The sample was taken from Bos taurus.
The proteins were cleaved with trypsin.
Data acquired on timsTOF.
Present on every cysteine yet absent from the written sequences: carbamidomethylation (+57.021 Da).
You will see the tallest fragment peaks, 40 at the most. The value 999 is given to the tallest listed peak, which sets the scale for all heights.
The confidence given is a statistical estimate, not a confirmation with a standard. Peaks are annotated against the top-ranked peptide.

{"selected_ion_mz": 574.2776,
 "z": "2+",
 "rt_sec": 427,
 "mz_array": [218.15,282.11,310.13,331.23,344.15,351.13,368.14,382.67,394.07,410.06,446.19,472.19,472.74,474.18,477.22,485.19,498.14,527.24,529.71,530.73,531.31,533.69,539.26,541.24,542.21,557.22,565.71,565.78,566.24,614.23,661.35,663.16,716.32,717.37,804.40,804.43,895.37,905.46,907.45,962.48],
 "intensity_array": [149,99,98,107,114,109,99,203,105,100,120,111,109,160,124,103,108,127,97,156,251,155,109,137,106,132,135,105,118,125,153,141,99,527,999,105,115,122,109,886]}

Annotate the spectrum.
y2+ +AK 218.15
y3+ +I 331.23
y5+ +AE 531.31
y7+ +GE 717.37
y8+ +S 804.40
y9+ +T 905.46
y10+ +G 962.48
b4+ 344.15
y10-H2O++ 472.74

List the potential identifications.
GQGTSGEAEIAK
Conf.: 0.99
Next best: -

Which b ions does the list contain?
b4.